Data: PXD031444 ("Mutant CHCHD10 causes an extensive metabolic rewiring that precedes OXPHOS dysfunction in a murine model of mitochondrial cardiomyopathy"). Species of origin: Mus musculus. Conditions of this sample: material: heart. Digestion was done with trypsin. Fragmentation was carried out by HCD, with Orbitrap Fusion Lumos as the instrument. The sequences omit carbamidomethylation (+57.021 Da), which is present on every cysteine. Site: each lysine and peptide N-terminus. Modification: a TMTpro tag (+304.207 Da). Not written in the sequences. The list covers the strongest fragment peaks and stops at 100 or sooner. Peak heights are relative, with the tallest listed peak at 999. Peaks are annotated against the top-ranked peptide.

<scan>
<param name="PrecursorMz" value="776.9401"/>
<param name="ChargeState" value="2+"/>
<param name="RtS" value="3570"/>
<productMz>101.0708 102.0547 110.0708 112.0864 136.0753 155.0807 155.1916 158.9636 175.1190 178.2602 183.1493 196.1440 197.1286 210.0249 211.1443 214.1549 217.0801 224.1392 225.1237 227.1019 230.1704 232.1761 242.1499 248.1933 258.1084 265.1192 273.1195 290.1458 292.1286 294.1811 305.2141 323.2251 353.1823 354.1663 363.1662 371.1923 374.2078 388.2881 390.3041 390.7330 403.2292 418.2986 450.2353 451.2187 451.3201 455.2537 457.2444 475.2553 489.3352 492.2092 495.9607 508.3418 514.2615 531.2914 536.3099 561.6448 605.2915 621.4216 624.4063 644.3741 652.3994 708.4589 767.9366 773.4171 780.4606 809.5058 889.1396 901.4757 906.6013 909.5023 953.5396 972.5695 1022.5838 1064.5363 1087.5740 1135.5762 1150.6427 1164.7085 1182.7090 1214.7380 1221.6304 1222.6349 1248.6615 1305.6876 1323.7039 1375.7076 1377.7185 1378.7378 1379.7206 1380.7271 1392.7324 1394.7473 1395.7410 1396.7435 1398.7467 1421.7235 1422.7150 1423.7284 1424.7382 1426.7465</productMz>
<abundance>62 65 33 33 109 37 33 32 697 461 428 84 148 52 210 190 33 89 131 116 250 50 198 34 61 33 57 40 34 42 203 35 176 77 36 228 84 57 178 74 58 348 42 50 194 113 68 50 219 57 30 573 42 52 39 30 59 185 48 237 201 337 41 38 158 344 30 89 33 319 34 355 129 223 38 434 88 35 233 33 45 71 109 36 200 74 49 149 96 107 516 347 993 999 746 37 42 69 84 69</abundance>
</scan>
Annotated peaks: y1 +R (175.1190), y2 +D (290.1458), y3 +I (403.2292), y4 +Q (531.2914), y5 +L (644.3741), y6 +E (773.4171), y7 +Q (901.4757), y8 +Y (1064.5363), y9 +A (1135.5762), b1 +L (418.2986), b2 +A (489.3352), b3 +Y (652.3994), b4 +Q (780.4606), b5 +E (909.5023), b6 +L (1022.5838), b7 +Q (1150.6427), y2-NH3 (273.1195), y4-NH3 (514.2615), a1 (390.3041), a3 (624.4063), prec-H2O++ (767.9366), internal QEL-H2O (353.1823), internal AYQ (363.1662), internal QEL (371.1923), internal AYQE (492.2092), imm(Q) (101.0708), imm(E) (102.0547), imm(R-NH3) (112.0864), imm(Y) (136.0753), cleaved tag (305.2141)
Proposed sequence: LAYQELQIDR
Certainty: 99%
Modifications: only the fixed ones
Elemental formula: C63[13C]7H114N16[15N]2O21
Monoisotopic mass: 1551.8581 Da
Matched intensity: 30%
From protein: ADP-ribosylation factor GTPase-activating protein 2 (Arfgap2, Q99K28)
Position in protein: 275-284
Protein's organism: Mus musculus